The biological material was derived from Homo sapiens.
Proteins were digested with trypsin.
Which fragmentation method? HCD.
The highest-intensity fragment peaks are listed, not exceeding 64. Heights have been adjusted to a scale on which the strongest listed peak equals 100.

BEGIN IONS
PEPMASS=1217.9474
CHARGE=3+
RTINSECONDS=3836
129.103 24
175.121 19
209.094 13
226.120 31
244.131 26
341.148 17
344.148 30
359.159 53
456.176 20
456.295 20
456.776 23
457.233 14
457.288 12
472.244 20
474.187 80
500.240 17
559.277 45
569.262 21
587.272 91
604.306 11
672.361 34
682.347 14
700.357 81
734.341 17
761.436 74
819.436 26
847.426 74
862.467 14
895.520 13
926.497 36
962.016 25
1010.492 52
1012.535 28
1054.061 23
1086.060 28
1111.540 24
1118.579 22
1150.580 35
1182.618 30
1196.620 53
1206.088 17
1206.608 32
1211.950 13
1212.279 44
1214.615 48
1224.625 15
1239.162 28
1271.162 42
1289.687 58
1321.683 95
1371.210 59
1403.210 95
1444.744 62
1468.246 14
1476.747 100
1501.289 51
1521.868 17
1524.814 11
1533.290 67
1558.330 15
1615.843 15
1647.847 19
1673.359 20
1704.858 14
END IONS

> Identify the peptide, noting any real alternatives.
1) DKDDILFYTLQEM[Oxidation]TAGASDYFSLVSVNRPALR (confidence 99%)

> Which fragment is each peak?
175.121 = y1+, 226.120 = b2-H2O+, 244.131 = b2+, 341.148 = b3-H2O+, 344.148 = int(DDI), 359.159 = b3+, 456.176 = b4-H2O+, 456.295 = y4+, 456.776 = y8++, 457.233 = int(DDIL), 472.244 = int(KDDI), 474.187 = b4+, 559.277 = a5+, 569.262 = b5-H2O+, 587.272 = b5+, 604.306 = b10-NH3++, 672.361 = a6+, 682.347 = b6-H2O+, 700.357 = b6+, 761.436 = y13++, 819.436 = a7+, 847.426 = b7+, 862.467 = y15++, 895.520 = y8-NH3+, 926.497 = y17++, 962.016 = y18++, 1010.492 = b8+, 1012.535 = y19++, 1054.061 = y20-CH4SO++, 1086.060 = y20++, 1111.540 = b9+, 1118.579 = y21-CH4SO++, 1150.580 = y21++, 1182.618 = y22-CH4SO++, 1196.620 = precursor-CH4SO+++, 1206.088 = y22-NH3++, 1206.608 = b10-H2O+, 1211.950 = precursor-H2O+++, 1212.279 = precursor-NH3+++, 1214.615 = y22++, 1224.625 = b10+, 1271.162 = y23++, 1321.683 = y24++, 1371.210 = y25-CH4SO++, 1403.210 = y25++, 1444.744 = y26-CH4SO++, 1476.747 = y26++, 1501.289 = y27-CH4SO++, 1521.868 = y13+, 1533.290 = y27++, 1704.858 = y30++

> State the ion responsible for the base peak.
m/z 1476.747, ion y26++, the last 26 residues (FYTLQEMTAGASDYFSLVSVNRPALR), charge 2+.

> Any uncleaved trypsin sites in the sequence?
The peptide has 1, after K2.